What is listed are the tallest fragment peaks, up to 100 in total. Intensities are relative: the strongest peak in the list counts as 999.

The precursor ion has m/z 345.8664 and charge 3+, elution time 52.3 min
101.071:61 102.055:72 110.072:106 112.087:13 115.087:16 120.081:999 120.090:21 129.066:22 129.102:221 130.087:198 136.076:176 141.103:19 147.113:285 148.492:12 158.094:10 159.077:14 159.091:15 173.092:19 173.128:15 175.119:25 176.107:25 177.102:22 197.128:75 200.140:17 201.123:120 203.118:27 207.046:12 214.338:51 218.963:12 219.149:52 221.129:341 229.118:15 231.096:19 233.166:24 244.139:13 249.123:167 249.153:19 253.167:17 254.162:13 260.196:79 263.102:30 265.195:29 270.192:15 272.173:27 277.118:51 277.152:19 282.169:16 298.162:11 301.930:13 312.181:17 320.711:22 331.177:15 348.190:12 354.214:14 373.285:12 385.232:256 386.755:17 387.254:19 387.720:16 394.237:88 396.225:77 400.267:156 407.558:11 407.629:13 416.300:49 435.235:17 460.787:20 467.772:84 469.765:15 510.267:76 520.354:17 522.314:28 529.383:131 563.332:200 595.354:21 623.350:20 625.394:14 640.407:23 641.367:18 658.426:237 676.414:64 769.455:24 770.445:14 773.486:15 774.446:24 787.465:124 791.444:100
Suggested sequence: TFEELRLK [0.99]
Modifications: none
Cleavages seen: 7 of 7
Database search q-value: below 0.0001
Species: Mus musculus
Observed mass: 1034.577 Da
Order not fixed by the main ion series: none
Peak assignments: 102.055 immonium E, 112.087 immonium R-NH3, 120.081 immonium F, 129.102 y1-H2O, 130.087 y1-NH3, 147.113 y1, 200.140 y3-NH3++, 221.129 a2, 249.123 b2, 260.196 y2, 265.195 y4++, 270.192 LR internal, 277.118 FE internal, 312.181 y7+++, 320.711 y5-H2O++, 385.232 y6-H2O++, 394.237 y6++, 416.300 y3, 467.772 y7++, 529.383 y4, 658.426 y5, 769.455 y6-H2O, 770.445 y6-NH3, 787.465 y6

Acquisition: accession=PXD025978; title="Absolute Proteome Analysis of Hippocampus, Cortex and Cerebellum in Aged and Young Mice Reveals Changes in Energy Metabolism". Sample species: Mus musculus. Label-free total protein approach proteomics comparing young (1 month) and aged (22 month) mouse brains. Hippocampus, frontal cortex and cerebellum from five animals per age group were analysed to assess age-related changes in energy metabolism and neurotransmission proteins. The sample: strain: C57BL/10J; extract: SDS lysate, MED FASP LysC and trypsin digest. The peptides result from digestion with trypsin. Precursors were fragmented using HCD; instrument: Q Exactive HF.